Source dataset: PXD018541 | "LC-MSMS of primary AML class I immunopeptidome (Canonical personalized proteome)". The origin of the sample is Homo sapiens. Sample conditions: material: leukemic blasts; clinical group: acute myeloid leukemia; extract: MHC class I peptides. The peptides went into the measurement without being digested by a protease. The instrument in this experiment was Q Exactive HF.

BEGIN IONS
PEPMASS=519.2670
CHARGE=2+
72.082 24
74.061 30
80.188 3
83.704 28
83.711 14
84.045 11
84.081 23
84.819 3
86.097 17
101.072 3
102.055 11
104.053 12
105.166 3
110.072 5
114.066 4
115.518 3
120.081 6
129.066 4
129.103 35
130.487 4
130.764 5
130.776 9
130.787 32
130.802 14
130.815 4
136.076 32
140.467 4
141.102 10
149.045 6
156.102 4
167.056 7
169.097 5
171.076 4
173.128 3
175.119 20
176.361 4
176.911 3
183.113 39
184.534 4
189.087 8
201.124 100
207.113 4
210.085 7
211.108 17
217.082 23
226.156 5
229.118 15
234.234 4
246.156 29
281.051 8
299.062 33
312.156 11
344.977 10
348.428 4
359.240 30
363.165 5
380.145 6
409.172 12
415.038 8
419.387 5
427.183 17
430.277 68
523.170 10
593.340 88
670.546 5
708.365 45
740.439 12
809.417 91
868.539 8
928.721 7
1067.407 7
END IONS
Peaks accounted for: Imm-V at 72.082; Imm-T at 74.061; Imm-E-H2O at 84.045; Imm-L/I at 86.097; a1 at 102.055; Imm-Y at 136.076; y1 at 175.119; internal TD-CO at 189.087; a2 at 201.124; b2-H2O at 211.108; internal TD at 217.082; b2 at 229.118; y2 at 246.156; b3-H2O at 312.156; y3 at 359.240; internal TDY at 380.145; b4-H2O at 427.183; y4 at 430.277; y5 at 593.340; y6 at 708.365; y7 at 809.417
Leading candidate: EVTDYAIAR
Reliability: 0.99
Chemical formula: C45H72N12O16; Precursor mass error: +0.5 ppm; Intensity explained: 60%; Cleavages seen: 7 of 8; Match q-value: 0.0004; Protein match: DNA replication licensing factor MCM6 (MCM6, Q14566); Position in protein: 542-550; Species: Homo sapiens; Precursor neutral mass: 1036.519 Da; Order taken from the database: E1-V2